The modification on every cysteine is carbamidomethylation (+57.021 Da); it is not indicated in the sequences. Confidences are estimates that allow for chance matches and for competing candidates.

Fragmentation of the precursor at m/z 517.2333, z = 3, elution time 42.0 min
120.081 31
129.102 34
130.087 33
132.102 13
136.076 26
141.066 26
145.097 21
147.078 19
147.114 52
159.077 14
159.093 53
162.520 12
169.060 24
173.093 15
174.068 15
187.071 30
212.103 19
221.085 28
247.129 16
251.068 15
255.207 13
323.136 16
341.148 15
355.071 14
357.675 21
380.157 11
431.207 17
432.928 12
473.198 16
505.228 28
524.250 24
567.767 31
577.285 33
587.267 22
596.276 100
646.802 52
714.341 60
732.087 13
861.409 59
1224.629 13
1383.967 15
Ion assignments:
mz,ion
147.11,y1 +K
577.29,y5
714.34,y6 +H
357.68,y6(2+)
861.41,y7 +F
431.21,y7(2+)
524.25,y8(2+) +W
567.77,y9(2+) +S
596.28,y10(2+) +G
646.80,y11(2+) +T
187.07,b2 +EG
129.10,y1-18
130.09,y1-17
587.27,y10-18(2+)
169.06,b2-18
341.15,b4-18
159.08,a2
145.10,int AT-28
173.09,int AT
120.08,imm F
159.09,imm W
Likeliest peptide: EGATGSWFHDESVK, 0.99
PTMs: none | Formula: C68H96N18O24 | Precursor mass error: -4.1 ppm | Intensity explained: 68% | Bonds covered: 9 of 13 | Protein's organism: Aspergillus oryzae | Residues whose order the peaks leave open: E1-G2, D10-V13

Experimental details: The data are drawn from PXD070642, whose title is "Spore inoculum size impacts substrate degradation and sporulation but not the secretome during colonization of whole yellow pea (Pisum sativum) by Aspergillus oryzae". The study covers Lathyrus oleraceus and Aspergillus oryzae RIB40. Conditions of this sample: material: aqueous extract of colonized pea; time: 7 days; medium: whole yellow pea (solid-state fermentation). Proteolysis: trypsin. Tandem mass spectra were obtained on Orbitrap Exploris 480.